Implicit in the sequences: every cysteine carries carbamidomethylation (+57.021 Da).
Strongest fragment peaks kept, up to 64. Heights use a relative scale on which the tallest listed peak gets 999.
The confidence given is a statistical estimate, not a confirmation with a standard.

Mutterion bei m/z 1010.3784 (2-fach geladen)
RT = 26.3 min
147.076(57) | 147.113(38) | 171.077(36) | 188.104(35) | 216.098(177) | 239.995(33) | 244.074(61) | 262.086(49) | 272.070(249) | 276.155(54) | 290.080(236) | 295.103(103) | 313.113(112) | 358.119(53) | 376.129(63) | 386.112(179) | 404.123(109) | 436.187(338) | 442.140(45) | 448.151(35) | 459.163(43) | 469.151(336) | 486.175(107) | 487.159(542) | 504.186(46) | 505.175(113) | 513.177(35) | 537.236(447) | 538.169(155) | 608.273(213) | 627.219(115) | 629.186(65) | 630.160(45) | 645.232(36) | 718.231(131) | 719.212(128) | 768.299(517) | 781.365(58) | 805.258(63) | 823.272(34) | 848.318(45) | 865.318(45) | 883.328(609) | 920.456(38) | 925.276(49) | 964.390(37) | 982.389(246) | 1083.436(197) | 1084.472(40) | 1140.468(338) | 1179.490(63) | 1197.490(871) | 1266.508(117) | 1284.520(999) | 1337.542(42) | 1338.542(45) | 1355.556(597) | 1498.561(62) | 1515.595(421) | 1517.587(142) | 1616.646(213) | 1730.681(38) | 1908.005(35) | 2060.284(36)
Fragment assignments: 147.113: y1+, 276.155: y2+, 436.187: y3+, 537.236: y4+, 608.273: y5+, 768.299: y6+, 883.328: y7+, 982.389: y8+, 1083.436: y9+, 1140.468: y10+, 1197.490: y11+, 1284.520: y12+, 1355.556: y13+, 1515.595: y14+, 1616.646: y15+, 1730.681: y16+, 290.080: b2+, 404.123: b3+, 505.175: b4+, 823.272: b7+, 865.318: y7-H2O+, 964.390: y8-H2O+, 1179.490: y11-H2O+, 1266.508: y12-H2O+, 1337.542: y13-H2O+, 1338.542: y13-NH3+, 1498.561: y14-NH3+, 272.070: b2-H2O+, 386.112: b3-H2O+, 487.159: b4-H2O+, 718.231: b6-H2O+, 719.212: b6-NH3+, 805.258: b7-H2O+, 262.086: a2+, 376.129: a3+, 188.104: int. NT-CO, 216.098: int. NT, 448.151: int. DCAT
Candidate peptides:
#1 ECNTCASGGTVDCATCEK, almost certain
Chemical formula: C74H122N24O34S4; Monoisotopic mass: 2018.7438 Da; Mass error: -0.8 ppm; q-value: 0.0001; Organism: Giardia intestinalis; Observed mass: 2018.742 Da

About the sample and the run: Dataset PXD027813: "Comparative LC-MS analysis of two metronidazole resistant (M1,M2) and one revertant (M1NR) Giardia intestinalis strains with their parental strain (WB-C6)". The sample was obtained from Giardia lamblia ATCC 50803. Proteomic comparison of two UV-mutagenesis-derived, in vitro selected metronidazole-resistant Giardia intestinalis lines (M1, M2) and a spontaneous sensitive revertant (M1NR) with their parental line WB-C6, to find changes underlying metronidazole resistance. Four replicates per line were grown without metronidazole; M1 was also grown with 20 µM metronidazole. Proteins were cut into peptides with trypsin. Run on Q Exactive Plus, fragmented with HCD.